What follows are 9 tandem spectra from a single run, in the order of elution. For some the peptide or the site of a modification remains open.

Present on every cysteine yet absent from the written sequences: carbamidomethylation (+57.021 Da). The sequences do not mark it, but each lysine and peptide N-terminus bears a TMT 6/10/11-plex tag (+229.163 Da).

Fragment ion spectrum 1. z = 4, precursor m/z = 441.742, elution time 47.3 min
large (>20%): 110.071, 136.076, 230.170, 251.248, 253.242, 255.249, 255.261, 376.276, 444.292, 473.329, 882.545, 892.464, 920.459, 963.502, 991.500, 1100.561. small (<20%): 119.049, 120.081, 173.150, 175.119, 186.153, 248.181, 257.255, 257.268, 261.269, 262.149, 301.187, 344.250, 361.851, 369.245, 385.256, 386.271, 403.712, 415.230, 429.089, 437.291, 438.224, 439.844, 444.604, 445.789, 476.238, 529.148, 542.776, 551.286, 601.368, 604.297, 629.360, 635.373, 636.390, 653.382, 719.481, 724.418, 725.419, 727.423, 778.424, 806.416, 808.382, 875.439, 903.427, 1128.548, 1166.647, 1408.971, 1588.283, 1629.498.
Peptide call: RPYCNAHYPK - 99%
PTMs: only the fixed ones; Molecular formula: C74[13C]8H124N20[15N]2O19S; Share of listed intensity explained: 63%; Precursor neutral mass: 1762.939 Da
Peak assignments: 110.071 = imm H, 136.076 = imm Y, 230.170 = whole tag, 376.276 = y1, 386.271 = b1, 403.712 = b4++, 473.329 = y2, 629.360 = b3-NH3, 636.390 = y3, 778.424 = a4, 806.416 = b4, 892.464 = a5, 903.427 = b5-NH3, 920.459 = b5, 963.502 = a6, 991.500 = b6, 1100.561 = a7, 1128.548 = b7

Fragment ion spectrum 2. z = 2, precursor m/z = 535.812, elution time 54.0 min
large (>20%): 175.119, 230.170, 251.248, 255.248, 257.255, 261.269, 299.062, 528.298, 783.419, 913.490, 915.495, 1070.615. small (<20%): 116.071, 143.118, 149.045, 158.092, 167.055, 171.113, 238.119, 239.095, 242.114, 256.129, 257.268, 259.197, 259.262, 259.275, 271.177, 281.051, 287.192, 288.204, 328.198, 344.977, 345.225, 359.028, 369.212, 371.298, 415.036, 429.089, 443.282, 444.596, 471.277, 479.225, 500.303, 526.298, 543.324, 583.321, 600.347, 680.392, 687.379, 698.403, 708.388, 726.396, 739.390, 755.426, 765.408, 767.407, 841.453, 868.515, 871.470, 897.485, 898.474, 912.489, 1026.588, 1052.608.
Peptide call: GPSGPTGLR - 99%
PTMs: only the fixed ones; Molecular formula: C43[13C]4H80N13[15N]O14; Share of listed intensity explained: 43%; Precursor neutral mass: 1069.609 Da
Peak assignments: 158.092 = y1-NH3, 175.119 = y1, 230.170 = whole tag, 238.119 = internal GPT-H2O, 242.114 = internal PSG, 256.129 = internal GPT, 259.197 = a1, 271.177 = y2-NH3, 287.192 = b1, 288.204 = y2, 328.198 = y3-NH3, 345.225 = y3, 369.212 = internal PTGL, 443.282 = a3, 471.277 = b3, 500.303 = a4, 526.298 = y5-NH3, 528.298 = b4, 543.324 = y5, 583.321 = y6-NH3, 600.347 = y6, 687.379 = y7, 698.403 = a6, 708.388 = b6-H2O, 726.396 = b6, 755.426 = a7, 765.408 = b7-H2O, 767.407 = y8-NH3, 783.419 = b7, 1070.615 = precursor

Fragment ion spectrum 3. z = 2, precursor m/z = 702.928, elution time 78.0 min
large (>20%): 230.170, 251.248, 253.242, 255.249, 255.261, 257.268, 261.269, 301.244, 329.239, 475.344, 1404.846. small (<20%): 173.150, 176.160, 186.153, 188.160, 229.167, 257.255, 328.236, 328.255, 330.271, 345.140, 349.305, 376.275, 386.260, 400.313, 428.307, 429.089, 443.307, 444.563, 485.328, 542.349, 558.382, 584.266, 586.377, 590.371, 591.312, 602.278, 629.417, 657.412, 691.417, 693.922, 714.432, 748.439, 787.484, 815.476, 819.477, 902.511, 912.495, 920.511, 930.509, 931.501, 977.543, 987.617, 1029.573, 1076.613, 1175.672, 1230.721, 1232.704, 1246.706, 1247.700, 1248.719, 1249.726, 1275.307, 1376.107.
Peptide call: VVGTAGTDVK - 99%
PTMs: only the fixed ones; Molecular formula: C56[13C]8H111N13[15N]2O19; Share of listed intensity explained: 43%; Precursor neutral mass: 1403.841 Da
Peak assignments: 230.170 = whole tag, 301.244 = a1, 329.239 = b1, 345.140 = internal AGTD, 376.275 = y1, 400.313 = a2, 428.307 = b2, 475.344 = y2, 485.328 = b3, 558.382 = a4, 586.377 = b4, 590.371 = y3, 629.417 = a5, 657.412 = b5, 691.417 = y4, 693.922 = precursor-H2O++, 714.432 = b6, 748.439 = y5, 787.484 = a7, 815.476 = b7, 819.477 = y6, 902.511 = y7-H2O, 912.495 = b8-H2O, 930.509 = b8, 977.543 = y8, 1029.573 = b9, 1076.613 = y9, 1404.846 = precursor

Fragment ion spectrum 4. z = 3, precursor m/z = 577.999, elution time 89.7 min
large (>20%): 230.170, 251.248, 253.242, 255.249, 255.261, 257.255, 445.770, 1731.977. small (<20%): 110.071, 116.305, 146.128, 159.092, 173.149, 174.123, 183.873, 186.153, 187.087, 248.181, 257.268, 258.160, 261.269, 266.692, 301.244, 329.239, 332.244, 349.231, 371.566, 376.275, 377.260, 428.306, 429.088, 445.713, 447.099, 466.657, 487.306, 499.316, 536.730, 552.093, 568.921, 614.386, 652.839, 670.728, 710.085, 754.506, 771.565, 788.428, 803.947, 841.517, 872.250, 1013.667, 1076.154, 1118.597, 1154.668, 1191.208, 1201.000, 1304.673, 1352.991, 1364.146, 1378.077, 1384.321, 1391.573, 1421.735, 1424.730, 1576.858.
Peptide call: VVWVEENDKR - 90%
PTMs: only the fixed ones; Molecular formula: C72[13C]8H128N18[15N]2O22; Share of listed intensity explained: 23%; Precursor neutral mass: 1730.975 Da
Peak assignments: 159.092 = imm W, 230.170 = whole tag, 266.692 = y2++, 301.244 = a1, 329.239 = b1, 428.306 = b2, 614.386 = b3, 652.839 = y8++, 1118.597 = y7, 1304.673 = y8, 1731.977 = precursor

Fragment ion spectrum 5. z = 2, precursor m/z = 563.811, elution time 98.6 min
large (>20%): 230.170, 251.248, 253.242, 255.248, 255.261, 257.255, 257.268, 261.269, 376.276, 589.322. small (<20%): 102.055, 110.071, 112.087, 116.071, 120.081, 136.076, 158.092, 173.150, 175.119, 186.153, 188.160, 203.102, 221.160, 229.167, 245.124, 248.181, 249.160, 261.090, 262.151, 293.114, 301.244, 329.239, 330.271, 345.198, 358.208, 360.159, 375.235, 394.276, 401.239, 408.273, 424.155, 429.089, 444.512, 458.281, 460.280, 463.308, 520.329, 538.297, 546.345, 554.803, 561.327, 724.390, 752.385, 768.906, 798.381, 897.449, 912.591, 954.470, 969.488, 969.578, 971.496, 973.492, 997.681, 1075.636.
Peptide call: VMEYISR - 90%
PTMs: only the fixed ones; Molecular formula: C47[13C]4H84N11[15N]O14S; Share of listed intensity explained: 22%; Precursor neutral mass: 1125.607 Da
Peak assignments: 102.055 = imm E, 112.087 = imm R-NH3, 136.076 = imm Y, 158.092 = y1-NH3, 175.119 = y1, 230.170 = whole tag, 245.124 = y2-NH3, 262.151 = y2, 301.244 = a1, 329.239 = b1, 358.208 = y3-NH3, 375.235 = y3, 460.280 = b2, 538.297 = y4, 554.803 = precursor-H2O++, 561.327 = a3, 589.322 = b3, 724.390 = a4, 752.385 = b4, 798.381 = y6

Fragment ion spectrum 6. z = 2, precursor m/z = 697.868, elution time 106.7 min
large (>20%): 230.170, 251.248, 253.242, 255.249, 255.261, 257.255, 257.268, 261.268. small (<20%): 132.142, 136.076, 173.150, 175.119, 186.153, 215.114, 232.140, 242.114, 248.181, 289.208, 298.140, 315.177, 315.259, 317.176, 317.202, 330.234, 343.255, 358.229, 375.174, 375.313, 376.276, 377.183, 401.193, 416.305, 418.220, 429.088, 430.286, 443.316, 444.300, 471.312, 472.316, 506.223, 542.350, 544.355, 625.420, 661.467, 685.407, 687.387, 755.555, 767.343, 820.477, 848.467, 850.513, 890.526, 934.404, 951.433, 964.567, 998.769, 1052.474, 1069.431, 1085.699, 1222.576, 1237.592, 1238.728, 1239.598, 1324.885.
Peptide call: LTPSGYEWGR - 90%
PTMs: only the fixed ones; Molecular formula: C61[13C]4H96N15[15N]O18; Share of listed intensity explained: 25%; Precursor neutral mass: 1393.721 Da
Peak assignments: 136.076 = imm Y, 175.119 = y1, 215.114 = y2-NH3, 230.170 = whole tag, 232.140 = y2, 315.259 = a1, 343.255 = b1, 375.174 = y6-H2O++, 401.193 = y3-NH3, 416.305 = a2, 418.220 = y3, 444.300 = b2, 685.407 = b5, 767.343 = y6, 820.477 = a6, 848.467 = b6, 934.404 = y8-NH3, 951.433 = y8, 1052.474 = y9

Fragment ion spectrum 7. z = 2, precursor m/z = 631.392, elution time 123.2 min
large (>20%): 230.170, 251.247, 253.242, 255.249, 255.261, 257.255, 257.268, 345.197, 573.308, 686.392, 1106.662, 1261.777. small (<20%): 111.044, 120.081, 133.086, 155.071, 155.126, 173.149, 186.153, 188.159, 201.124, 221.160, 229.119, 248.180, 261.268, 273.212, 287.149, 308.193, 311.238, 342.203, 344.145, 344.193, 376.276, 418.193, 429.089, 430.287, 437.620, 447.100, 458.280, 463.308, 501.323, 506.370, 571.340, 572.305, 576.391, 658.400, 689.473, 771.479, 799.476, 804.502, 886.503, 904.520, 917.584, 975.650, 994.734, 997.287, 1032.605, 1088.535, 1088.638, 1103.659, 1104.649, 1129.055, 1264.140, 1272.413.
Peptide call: DLDLLSK - 98%
PTMs: only the fixed ones; Molecular formula: C51[13C]8H102N10[15N]2O17; Share of listed intensity explained: 39%; Precursor neutral mass: 1260.769 Da
Peak assignments: 230.170 = whole tag, 342.203 = internal LDL, 345.197 = b1, 376.276 = y1, 430.287 = a2, 458.280 = b2, 463.308 = y2, 573.308 = b3, 576.391 = y3, 658.400 = a4, 686.392 = b4, 689.473 = y4, 771.479 = a5, 799.476 = b5, 804.502 = y5, 886.503 = b6, 917.584 = y6, 1261.777 = precursor

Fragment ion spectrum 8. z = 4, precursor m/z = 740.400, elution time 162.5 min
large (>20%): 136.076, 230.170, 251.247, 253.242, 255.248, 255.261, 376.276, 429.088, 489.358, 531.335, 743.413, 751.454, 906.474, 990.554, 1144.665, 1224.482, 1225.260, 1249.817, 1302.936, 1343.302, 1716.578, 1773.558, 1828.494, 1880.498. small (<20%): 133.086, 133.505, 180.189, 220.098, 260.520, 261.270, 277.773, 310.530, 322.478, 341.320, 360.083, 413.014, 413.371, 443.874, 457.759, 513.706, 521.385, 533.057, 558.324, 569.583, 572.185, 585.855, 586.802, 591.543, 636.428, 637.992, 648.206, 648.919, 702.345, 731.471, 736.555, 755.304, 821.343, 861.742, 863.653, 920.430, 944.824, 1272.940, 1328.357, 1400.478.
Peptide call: LTSPDYVGCDKEEALADFLK - 90%
PTMs: only the fixed ones; Molecular formula: C124[13C]12H215N26[15N]3O41S; Share of listed intensity explained: 26%; Precursor neutral mass: 2957.571 Da
Peak assignments: 136.076 = imm Y, 230.170 = whole tag, 376.276 = y1, 489.358 = y2, 531.335 = b3, 636.428 = y3, 743.413 = b5, 751.454 = y4, 906.474 = b6

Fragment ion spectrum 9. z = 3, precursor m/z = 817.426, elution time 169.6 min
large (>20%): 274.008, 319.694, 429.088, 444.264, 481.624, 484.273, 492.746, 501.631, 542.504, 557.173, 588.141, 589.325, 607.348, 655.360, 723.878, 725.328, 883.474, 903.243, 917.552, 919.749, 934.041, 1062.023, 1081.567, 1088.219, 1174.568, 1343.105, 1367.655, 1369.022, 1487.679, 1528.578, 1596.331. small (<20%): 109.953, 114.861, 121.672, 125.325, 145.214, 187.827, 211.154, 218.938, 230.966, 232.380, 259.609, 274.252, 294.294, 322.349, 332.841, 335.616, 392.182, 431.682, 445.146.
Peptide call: VDPNVEVVCGAPSIYLDFAR - 60%
Precursor neutral mass: 2449.256 Da
Peak assignments: 444.264 = b2, 655.360 = b4, 883.474 = b6, 1081.567 = y9

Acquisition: Species of origin: Cyprinodon variegatus. Recorded for this sample: run type: fraction series; material: liver; sex: male; TMT mix: 5 ethinyl estradiol 100 ng/L pools and 5 solvent control (DMSO) pools; time: 7 days exposure. Digestion was done with trypsin. Measured on LTQ Orbitrap Elite.